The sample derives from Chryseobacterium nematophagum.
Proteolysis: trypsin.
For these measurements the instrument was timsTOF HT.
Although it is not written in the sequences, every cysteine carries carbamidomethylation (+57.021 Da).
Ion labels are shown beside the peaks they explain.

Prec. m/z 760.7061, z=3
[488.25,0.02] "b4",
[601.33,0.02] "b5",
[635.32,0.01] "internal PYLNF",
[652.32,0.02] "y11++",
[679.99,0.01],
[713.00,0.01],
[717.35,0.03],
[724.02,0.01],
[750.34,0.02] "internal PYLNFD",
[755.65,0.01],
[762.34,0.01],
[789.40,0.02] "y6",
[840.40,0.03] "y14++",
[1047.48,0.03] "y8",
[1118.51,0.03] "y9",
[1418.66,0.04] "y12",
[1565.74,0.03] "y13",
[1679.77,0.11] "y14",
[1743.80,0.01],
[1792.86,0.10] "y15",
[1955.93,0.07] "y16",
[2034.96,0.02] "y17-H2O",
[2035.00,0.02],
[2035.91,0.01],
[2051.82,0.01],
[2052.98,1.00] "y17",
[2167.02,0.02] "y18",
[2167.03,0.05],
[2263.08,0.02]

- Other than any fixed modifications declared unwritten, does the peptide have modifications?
  Nope.

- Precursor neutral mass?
  Take the m/z, subtract 1.00728, multiply what remains by 3, and you get 2279.096 Da.

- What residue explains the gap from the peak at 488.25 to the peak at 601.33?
  Difference 113.08, in line with leucine or isoleucine (L/I) (residue mass 113.08).

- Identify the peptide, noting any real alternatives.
  LNPYLNFDGKAEEAFNFYK, 99%

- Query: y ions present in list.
  y6, y8, y9, y11, y12, y13, y14, y15, y16, y17 and y18.

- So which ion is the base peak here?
  Peak at m/z 2052.98, assigned y17: the last 17 residues (PYLNFDGKAEEAFNFYK), charge 1+.